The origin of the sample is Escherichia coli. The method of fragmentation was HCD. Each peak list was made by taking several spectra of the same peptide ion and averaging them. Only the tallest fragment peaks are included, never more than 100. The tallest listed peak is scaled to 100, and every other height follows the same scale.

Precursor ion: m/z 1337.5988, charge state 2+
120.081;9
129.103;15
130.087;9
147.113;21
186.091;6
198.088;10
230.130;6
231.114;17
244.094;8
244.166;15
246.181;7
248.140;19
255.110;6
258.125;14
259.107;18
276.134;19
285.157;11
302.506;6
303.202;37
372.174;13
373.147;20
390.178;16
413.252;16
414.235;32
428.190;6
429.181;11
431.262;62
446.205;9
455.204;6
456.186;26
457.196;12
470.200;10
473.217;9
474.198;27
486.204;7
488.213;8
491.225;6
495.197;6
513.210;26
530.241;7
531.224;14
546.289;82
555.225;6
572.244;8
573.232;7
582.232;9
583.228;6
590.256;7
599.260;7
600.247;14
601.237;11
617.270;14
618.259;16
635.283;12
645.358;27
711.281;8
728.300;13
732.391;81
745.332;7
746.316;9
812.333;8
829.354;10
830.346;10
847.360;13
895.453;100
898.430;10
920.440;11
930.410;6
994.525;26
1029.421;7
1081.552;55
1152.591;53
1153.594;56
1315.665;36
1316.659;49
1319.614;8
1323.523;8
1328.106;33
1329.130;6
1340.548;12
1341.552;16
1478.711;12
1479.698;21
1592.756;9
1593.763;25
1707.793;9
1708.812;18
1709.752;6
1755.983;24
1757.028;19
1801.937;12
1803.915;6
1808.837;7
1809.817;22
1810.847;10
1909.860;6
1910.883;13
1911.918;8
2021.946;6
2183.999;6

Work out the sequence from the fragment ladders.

Precursor neutral mass is 2673.183 Da (m/z 1337.5988, charge state 2+).

We read the y series from the C-terminus, starting from water plus a proton (19.018):
y1 147.113: +128.095 = K
y2 246.181: +99.068 = V
y3 303.202: +57.021 = G
y4 431.262: +128.060 = Q
y5 546.289: +115.027 = D
y6 645.358: +99.069 = V
y7 732.391: +87.033 = S
y8 895.453: +163.062 = Y
y9 994.525: +99.072 = V
y10 1081.552: +87.027 = S
y11 1152.591: +71.039 = A
y12 1315.665: +163.074 = Y
y13 1478.711: +163.046 = Y
y14 1592.756: +114.045 = N
y15 1707.793: +115.037 = D
End of the y ladder to MH+: 966.40 = a gap of unknown composition

That gives <966.40>DNYYASVYSVDQGVK; these steps do not settle the rest.

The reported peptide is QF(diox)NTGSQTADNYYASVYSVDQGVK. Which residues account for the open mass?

The gap of 966.40 is QF(diox)NTGSQTA, calculated 966.404.
Total: 2673.183 Da calculated, 2673.183 Da from the precursor.

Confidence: confident, 99%
Matched peaks: 120.08: immonium F, 129.10: y1-H2O, 130.09: y1-NH3, 147.11: y1, 186.09: QG internal, 244.09: DQ internal, 246.18: y2, 285.16: QGV internal, 303.20: y3, 413.25: y4-H2O, 414.24: y4-NH3, 431.26: y4, 546.29: y5, 645.36: y6, 732.39: y7, 895.45: y8, 994.53: y9, 1081.55: y10, 1152.59: y11, 1153.59: y11 13C, 1315.67: y12, 1316.66: y12 13C, 1478.71: y13, 1592.76: y14, 1707.79: y15, 1708.81: y15 13C